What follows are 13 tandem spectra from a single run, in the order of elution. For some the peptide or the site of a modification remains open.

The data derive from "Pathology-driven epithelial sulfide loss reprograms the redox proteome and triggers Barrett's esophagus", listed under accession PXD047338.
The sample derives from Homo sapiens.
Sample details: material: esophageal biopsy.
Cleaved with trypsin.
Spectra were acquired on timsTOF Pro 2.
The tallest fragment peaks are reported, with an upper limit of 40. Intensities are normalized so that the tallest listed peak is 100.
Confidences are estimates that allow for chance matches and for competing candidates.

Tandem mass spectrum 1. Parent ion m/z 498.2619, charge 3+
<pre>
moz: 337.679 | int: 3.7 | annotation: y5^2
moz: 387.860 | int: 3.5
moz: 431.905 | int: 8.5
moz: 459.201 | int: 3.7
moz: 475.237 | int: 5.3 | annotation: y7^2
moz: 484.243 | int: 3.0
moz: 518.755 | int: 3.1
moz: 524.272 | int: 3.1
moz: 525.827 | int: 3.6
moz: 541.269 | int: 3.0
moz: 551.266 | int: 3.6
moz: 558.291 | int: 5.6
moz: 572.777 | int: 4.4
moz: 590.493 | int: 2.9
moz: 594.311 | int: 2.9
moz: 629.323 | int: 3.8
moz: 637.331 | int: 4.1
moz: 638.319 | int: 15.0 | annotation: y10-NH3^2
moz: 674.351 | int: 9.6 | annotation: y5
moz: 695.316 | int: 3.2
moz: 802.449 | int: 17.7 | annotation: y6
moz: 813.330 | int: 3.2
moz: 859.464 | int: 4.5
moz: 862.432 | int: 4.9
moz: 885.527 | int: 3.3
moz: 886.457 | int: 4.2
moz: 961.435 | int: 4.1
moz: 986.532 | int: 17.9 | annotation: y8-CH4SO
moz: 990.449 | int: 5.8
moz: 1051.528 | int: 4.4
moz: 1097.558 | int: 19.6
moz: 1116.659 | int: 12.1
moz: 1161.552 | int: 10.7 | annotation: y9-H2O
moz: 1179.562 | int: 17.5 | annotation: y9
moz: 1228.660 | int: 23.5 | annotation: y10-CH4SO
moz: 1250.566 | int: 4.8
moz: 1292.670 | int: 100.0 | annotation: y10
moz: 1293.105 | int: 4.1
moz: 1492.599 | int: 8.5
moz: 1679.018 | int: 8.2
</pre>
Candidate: SIIETM(ox)KDQQKR
Conf.: 90%
Chemical formula: C61H109N19O22S

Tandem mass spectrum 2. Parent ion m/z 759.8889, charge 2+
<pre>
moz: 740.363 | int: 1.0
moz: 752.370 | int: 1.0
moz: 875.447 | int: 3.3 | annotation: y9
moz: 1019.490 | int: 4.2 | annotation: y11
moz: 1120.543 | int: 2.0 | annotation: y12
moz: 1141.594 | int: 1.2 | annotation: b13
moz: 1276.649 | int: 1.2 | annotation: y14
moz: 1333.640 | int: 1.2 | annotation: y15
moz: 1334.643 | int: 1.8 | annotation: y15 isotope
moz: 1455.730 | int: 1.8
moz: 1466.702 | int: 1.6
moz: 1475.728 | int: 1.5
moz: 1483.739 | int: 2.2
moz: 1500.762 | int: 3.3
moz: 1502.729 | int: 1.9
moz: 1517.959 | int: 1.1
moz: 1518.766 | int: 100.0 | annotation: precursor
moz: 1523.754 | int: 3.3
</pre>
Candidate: GKGGVTGSPEASISGSK
Conf.: 90%
Chemical formula: C62H107N19O25

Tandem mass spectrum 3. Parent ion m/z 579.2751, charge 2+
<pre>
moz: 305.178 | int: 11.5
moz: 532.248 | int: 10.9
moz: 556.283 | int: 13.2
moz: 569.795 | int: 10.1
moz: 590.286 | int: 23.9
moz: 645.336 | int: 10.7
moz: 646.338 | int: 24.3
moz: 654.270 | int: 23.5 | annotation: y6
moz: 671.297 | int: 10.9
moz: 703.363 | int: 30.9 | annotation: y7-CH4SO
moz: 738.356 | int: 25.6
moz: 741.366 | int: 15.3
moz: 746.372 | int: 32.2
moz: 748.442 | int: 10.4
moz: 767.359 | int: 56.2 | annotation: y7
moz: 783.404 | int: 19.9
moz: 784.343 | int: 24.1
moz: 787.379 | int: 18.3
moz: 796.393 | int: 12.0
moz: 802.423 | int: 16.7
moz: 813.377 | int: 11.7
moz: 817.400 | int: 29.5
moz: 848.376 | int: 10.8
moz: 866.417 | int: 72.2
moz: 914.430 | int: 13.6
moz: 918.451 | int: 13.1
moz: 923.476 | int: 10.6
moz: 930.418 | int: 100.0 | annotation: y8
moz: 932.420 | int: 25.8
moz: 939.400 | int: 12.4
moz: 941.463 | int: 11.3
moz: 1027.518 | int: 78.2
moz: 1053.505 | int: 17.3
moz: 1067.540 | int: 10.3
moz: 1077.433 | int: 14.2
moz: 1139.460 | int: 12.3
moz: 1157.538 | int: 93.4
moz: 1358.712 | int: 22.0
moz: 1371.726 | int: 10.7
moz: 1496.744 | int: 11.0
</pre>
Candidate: NIYLM(ox)DTSGK
Conf.: 90%
Chemical formula: C49H80N12O18S

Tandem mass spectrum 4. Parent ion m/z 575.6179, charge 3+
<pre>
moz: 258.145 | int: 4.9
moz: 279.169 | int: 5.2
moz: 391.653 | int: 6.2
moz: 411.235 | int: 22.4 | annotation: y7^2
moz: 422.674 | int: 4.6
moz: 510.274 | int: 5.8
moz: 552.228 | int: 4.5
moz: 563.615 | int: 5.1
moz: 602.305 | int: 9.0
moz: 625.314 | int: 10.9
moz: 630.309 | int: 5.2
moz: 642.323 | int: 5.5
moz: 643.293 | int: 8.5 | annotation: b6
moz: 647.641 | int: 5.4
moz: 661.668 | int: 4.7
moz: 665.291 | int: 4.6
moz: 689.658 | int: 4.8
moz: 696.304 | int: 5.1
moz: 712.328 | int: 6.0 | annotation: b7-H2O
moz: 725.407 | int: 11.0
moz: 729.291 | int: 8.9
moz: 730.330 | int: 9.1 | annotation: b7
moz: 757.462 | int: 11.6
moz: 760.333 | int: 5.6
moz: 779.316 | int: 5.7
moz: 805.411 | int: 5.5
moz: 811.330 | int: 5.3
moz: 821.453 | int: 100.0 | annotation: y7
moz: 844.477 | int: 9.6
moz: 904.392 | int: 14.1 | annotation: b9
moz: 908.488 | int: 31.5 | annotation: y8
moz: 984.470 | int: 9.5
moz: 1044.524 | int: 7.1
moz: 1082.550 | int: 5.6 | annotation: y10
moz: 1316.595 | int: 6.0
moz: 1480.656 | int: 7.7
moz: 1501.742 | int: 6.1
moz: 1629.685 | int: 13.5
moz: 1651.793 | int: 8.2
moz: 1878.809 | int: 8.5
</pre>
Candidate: EGKDVNSSSPVM(ox)LAFK
Conf.: 90%
Chemical formula: C74H121N19O26S

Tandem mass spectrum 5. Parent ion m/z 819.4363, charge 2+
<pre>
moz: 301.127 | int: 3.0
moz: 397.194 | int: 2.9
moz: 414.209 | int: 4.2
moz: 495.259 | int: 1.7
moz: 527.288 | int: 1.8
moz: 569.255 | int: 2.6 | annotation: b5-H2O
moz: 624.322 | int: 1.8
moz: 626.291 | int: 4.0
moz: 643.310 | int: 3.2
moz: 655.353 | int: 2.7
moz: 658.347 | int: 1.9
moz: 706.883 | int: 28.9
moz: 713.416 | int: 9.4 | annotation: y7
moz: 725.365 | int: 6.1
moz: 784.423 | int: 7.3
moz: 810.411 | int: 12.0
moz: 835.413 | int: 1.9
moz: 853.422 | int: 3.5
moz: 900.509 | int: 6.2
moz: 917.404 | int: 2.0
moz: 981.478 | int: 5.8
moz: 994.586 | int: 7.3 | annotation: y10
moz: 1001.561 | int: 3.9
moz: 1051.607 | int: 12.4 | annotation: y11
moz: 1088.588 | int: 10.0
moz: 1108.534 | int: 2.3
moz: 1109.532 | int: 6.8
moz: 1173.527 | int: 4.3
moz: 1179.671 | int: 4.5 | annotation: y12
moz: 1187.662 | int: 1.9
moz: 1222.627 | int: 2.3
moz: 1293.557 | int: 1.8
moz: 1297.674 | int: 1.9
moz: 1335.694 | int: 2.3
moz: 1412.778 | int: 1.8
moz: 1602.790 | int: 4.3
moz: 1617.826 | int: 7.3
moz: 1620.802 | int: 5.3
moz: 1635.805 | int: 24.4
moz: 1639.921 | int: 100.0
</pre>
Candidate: EETVQGPIAPATSLPK
Conf.: 90%
Chemical formula: C72H120N18O25
Probable second peptide in the scan: WNLLQQQTTTTSSK, 2+, precursor 818.41. Ions: b2 301.127, y6 624.322, b5 655.353, y7 725.365, y8 853.422, y9 981.478, y11 1222.627

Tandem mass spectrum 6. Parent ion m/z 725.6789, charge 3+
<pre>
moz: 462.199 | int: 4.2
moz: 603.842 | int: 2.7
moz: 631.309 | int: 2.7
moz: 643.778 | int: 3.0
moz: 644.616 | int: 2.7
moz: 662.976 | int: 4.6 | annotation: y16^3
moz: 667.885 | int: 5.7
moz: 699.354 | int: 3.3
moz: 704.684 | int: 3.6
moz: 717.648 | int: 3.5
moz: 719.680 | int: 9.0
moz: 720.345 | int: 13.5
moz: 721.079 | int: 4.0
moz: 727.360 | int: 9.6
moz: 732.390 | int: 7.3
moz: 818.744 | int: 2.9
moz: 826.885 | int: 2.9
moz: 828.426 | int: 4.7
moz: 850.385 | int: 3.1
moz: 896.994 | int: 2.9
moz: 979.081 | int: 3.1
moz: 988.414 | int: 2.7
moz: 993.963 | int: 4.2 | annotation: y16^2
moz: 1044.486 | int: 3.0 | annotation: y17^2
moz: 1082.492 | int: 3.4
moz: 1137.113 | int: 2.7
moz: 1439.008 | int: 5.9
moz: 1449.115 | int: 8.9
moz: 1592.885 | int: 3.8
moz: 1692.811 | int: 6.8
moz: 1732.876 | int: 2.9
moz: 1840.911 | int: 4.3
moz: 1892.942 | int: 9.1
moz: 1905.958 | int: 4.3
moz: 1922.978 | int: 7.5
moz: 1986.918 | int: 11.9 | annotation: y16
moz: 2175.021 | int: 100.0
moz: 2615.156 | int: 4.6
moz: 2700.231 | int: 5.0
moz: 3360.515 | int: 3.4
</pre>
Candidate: STM(ox)M(ox)TQEQIQKEYDALVK
Conf.: 60%

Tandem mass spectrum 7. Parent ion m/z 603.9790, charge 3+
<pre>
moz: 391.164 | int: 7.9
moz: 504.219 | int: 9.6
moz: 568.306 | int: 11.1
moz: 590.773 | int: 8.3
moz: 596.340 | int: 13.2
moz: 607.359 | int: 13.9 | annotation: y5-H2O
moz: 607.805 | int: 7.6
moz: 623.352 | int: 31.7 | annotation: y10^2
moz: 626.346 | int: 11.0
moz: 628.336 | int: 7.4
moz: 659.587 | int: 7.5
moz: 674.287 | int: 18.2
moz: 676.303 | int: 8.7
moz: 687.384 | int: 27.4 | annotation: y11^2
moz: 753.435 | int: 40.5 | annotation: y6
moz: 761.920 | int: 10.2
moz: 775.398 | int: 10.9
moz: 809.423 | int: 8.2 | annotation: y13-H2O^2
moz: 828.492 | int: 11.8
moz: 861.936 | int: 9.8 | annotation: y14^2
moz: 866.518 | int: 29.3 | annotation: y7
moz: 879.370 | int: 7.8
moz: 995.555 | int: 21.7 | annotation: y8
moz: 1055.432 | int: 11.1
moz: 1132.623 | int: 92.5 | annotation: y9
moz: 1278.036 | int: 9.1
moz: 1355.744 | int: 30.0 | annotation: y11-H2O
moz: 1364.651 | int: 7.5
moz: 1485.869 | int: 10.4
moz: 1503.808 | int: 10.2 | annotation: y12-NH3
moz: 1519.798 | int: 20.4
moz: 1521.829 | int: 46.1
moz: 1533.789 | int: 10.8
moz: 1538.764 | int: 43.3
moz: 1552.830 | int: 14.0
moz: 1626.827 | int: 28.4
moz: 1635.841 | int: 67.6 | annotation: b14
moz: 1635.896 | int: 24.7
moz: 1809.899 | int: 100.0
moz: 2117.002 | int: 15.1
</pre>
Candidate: SSDFQLHELQSHLLR
Conf.: 99%
Chemical formula: C79H124N24O25

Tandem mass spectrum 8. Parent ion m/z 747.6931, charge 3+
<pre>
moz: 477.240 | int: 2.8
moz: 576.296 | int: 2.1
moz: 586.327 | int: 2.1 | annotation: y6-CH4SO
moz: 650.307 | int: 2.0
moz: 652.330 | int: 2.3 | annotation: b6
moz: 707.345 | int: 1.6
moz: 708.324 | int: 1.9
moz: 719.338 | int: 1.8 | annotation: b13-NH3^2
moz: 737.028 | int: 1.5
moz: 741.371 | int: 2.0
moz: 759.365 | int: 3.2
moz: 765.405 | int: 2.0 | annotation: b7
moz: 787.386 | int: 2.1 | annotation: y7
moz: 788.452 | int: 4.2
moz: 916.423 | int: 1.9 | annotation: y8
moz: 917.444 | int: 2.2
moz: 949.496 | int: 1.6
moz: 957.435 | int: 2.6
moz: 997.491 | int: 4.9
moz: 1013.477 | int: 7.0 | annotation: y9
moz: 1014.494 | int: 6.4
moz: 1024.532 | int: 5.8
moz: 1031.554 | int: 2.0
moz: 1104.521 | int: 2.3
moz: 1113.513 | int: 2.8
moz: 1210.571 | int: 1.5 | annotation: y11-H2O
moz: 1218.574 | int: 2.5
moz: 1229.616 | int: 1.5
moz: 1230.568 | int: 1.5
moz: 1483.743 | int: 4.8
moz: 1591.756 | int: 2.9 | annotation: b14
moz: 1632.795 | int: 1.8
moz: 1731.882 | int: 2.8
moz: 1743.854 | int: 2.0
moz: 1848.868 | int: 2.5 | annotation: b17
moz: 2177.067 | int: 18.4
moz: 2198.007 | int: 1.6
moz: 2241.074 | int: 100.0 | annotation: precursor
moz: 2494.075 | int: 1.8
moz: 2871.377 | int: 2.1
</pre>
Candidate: SRGFGFITFTNPEHASVAM(ox)R
Conf.: 90%
Chemical formula: C99H149N29O29S

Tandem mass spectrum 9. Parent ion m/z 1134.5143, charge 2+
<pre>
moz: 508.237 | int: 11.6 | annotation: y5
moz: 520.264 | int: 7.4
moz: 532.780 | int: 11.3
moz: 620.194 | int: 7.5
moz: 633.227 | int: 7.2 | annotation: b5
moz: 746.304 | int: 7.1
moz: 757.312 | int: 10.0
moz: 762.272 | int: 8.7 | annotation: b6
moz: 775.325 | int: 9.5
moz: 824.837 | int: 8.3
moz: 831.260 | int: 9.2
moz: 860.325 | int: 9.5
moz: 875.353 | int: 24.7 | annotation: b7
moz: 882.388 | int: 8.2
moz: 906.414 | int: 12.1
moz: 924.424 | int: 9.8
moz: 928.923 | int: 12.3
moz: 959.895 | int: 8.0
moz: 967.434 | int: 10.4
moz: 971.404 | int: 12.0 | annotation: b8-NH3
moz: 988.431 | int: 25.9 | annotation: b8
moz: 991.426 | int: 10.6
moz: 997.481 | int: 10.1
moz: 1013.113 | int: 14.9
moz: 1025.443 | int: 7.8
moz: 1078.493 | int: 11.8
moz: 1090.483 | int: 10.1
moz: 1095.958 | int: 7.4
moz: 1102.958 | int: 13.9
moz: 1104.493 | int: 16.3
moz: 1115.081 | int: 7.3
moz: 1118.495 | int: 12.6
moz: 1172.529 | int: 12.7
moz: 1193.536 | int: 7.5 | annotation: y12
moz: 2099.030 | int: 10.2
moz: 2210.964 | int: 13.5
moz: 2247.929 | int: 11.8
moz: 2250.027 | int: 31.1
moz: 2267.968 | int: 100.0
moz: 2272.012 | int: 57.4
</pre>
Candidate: QNEM(ox)NELISDSGQNAITGFPS
Conf.: 90%
Chemical formula: C93H146N26O38S

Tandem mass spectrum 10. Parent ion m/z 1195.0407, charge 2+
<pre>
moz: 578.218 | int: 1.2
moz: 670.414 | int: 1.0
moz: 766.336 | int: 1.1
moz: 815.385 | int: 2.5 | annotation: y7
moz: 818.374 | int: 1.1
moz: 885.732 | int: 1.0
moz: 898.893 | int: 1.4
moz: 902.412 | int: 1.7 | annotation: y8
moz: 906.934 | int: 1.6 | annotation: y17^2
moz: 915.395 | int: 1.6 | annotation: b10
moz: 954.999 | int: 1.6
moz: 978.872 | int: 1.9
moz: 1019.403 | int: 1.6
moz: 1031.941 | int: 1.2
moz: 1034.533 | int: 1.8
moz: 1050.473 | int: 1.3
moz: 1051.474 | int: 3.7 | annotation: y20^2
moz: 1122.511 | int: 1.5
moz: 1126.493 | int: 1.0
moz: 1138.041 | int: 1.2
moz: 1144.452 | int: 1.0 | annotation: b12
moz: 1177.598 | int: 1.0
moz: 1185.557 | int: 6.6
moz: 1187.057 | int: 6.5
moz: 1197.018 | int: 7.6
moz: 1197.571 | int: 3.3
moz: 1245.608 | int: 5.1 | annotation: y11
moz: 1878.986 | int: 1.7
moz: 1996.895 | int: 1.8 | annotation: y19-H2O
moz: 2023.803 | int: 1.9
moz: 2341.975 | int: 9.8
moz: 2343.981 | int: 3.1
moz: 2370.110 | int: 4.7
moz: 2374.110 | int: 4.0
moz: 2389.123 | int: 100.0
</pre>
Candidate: DTASDSPAGIDNPVFSPDEALDR
Conf.: 90%
Chemical formula: C100H153N27O41

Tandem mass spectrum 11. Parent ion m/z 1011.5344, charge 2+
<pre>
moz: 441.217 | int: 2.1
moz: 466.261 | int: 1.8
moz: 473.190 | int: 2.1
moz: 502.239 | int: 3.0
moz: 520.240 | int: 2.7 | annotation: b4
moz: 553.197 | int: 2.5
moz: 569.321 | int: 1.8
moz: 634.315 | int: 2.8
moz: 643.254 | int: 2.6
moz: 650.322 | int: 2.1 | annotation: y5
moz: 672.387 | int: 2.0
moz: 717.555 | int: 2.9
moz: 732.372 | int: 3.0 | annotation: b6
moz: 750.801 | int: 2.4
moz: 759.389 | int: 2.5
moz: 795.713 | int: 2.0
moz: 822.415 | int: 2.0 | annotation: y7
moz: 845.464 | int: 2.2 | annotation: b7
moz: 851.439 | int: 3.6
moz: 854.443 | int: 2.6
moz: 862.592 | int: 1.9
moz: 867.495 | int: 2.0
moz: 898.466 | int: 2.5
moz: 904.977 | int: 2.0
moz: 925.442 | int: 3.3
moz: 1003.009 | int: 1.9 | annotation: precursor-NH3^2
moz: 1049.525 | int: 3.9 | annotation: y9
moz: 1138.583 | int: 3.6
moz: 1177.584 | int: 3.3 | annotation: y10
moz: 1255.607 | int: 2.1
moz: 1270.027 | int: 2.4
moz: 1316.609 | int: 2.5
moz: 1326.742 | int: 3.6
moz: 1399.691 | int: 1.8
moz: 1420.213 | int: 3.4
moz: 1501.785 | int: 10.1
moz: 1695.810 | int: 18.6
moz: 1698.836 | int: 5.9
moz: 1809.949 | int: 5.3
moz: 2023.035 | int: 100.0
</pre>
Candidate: EVQYIVLQNIATM(ox)SIQR
Conf.: 90%
Chemical formula: C88H148N24O28S

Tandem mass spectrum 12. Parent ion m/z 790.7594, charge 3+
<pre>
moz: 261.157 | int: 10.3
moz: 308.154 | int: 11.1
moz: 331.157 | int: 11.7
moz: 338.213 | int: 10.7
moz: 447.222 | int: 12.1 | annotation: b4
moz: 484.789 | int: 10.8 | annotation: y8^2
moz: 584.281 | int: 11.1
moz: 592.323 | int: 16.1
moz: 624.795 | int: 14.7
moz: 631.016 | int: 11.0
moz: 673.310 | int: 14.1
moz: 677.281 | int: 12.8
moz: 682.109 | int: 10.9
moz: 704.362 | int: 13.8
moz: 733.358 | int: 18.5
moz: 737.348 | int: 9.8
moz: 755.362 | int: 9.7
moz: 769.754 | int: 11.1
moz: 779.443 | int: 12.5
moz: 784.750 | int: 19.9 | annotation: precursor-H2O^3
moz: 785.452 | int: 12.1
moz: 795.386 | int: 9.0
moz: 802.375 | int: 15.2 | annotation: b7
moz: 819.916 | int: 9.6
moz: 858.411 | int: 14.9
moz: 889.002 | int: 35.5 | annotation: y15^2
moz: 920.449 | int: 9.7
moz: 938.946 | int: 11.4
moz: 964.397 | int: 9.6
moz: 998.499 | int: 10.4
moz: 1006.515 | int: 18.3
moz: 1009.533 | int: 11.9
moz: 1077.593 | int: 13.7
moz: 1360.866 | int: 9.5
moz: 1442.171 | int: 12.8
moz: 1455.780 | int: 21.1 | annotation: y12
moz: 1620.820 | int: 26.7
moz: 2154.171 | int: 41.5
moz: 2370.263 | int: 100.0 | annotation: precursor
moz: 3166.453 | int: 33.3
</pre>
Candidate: AFLDFHALPYQVVEVNPVRR
Conf.: 90%
Chemical formula: C111H168N30O28

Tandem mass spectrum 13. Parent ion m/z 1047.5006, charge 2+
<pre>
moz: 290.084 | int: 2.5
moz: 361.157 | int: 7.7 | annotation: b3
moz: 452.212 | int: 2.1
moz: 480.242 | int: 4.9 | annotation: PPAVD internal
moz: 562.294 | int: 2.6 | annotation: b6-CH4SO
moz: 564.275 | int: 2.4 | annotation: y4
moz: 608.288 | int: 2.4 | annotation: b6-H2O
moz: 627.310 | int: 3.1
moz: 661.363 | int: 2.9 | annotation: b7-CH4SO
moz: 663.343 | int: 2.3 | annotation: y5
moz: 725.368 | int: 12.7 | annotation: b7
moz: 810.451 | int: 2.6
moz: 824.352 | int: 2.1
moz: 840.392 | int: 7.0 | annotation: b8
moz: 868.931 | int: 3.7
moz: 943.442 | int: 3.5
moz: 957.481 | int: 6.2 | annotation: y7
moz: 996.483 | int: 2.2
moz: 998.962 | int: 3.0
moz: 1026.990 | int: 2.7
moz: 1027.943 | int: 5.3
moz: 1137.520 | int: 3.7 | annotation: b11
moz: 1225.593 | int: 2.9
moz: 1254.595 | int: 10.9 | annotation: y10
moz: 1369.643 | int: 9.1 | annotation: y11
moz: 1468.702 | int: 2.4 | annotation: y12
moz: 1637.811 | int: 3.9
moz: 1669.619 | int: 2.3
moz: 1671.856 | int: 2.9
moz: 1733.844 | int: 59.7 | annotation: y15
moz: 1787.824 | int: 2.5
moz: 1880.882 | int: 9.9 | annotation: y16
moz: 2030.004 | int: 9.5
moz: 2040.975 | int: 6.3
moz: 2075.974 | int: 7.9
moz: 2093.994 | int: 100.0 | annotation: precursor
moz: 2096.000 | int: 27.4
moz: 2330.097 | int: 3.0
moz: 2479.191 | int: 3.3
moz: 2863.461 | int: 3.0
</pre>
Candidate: VNM(ox)PPAVDPAEFFVLM(ox)ER
Conf.: 90%
Chemical formula: C94H144N22O28S2